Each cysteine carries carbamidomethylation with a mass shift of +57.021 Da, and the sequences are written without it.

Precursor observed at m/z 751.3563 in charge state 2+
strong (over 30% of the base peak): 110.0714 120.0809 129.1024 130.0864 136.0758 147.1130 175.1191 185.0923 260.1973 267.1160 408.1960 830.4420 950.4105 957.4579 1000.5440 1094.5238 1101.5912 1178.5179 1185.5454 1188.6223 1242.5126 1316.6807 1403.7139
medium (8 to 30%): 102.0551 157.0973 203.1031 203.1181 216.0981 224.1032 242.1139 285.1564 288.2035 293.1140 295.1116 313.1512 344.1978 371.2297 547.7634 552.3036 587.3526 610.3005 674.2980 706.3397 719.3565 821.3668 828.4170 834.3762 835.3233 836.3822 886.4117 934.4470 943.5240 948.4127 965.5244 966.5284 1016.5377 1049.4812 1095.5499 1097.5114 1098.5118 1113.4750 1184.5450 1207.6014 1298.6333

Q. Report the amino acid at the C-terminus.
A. Lysine, symbol K.

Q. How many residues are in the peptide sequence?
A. Number of residues: 11.

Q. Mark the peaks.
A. [(147.1130, "y1 +K"), (260.1973, "y2 +L"), (552.3036, "y4 +YE"), (828.4170, "y6 +FE"), (957.4579, "y7 +E"), (1094.5238, "y8 +H"), (547.7634, "y8^2+"), (1207.6014, "y9 +L"), (295.1116, "b2 +M[Oxidation]F"), (408.1960, "b3 +L"), (674.2980, "b5 +HE"), (821.3668, "b6 +F"), (950.4105, "b7 +E"), (1113.4750, "b8 +Y"), (1242.5126, "b9 +E"), (129.1024, "y1-18"), (130.0864, "y1-17"), (371.2297, "y3-18"), (344.1978, "b3-64"), (610.3005, "b5-64"), (886.4117, "b7-64"), (1049.4812, "b8-64"), (1178.5179, "b9-64"), (267.1160, "a2"), (719.3565, "precursor-64^2+"), (102.0551, "imm(E)"), (110.0714, "imm(H)"), (120.0809, "imm(F)"), (136.0758, "imm(Y)")]

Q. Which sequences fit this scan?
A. M[Oxidation]FLHEFEYELK
Estimated probability: 99%

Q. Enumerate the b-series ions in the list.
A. b2, b3, b5, b6, b7, b8 and b9.